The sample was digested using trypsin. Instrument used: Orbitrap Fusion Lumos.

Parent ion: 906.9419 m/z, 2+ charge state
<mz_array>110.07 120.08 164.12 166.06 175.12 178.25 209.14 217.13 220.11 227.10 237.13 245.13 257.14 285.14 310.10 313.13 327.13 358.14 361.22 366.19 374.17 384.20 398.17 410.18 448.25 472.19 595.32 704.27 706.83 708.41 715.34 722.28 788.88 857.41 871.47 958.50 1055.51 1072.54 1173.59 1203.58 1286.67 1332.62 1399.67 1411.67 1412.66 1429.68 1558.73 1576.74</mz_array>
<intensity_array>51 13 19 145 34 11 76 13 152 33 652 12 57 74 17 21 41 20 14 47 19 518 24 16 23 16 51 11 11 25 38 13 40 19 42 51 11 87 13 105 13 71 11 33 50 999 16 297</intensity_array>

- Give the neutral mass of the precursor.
  Computed: 1811.869 Da. Method: (m/z − 1.00728) × 2.

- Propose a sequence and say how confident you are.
  VHFPEMNSYIFSSVR
Certainty: 99%
Could also be: none

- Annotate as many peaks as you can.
  Imm-H	110.07
Imm-F	120.08
y1	175.12
a2	209.14
internal FP-CO	217.13
internal PE	227.10
b2	237.13
internal FP	245.13
internal HF-CO	257.14
internal HF	285.14
internal PEM	358.14
y3	361.22
b3-H2O	366.19
internal FPE	374.17
b3	384.20
y4	448.25
internal PEMN	472.19
y5	595.32
y12-NH3^2	706.83
y6	708.41
y12^2	715.34
internal PEMNSY	722.28
y13^2	788.88
y14^2	857.41
y7	871.47
y8	958.50
y9-NH3	1055.51
y9	1072.54
y10	1203.58
y11	1332.62
y12-H2O	1411.67
y12-NH3	1412.66
y12	1429.68
y13-H2O	1558.73
y13	1576.74

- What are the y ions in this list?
  y1, y3, y4, y5, y6, y7, y8, y9, y10, y11, y12, y13 and y14.

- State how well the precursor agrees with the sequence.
  +1.5 ppm, based on a calculated m/z of 906.9405.

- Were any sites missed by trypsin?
  Missed cleavages: none.